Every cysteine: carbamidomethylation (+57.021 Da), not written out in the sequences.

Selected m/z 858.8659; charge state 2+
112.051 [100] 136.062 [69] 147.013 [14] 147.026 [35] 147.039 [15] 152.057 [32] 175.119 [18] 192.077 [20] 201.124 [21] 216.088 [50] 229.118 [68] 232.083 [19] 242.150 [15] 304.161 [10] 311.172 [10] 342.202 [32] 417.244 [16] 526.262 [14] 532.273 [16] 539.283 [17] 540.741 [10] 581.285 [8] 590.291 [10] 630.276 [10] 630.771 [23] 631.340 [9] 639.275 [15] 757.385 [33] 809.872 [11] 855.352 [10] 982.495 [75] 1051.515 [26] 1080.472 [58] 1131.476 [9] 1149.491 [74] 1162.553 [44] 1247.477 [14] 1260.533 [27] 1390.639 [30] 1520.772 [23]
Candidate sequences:
1. DLLQS[Phospho]PQGS[Phospho]VDLER [99%]
Calculated mass: 1715.7169 Da
Matched intensity: 50%
Fragment annotation: y(1) = 175.119, y(2) = 304.161, y(3) = 417.244, y(4) = 532.273, y(5) = 631.340, y(7) = 855.352, y(9) = 1080.472, y(9)++ = 540.741, y(10) = 1247.477, b(2) = 229.118, b(3) = 342.202, y(7)-H3PO4 = 757.385, y(9)-H3PO4 = 982.495, y(10)-H3PO4 = 1149.491, y(11)-H3PO4++ = 639.275, y(12)-H3PO4 = 1390.639, b(5)-H3PO4 = 539.283, a(2) = 201.124, precursor-H3PO4++ = 809.872, int LQ = 242.150

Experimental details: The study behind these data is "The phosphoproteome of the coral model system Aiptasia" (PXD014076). The sample comes from Exaiptasia diaphana. Conditions of this sample: material: whole anemones; extract: TiO2 phosphopeptide enrichment after high pH fractionation. Enzymatic digestion was performed using trypsin. Fragment m/z values are singly charged equivalents where a charge could be assigned, and as recorded otherwise.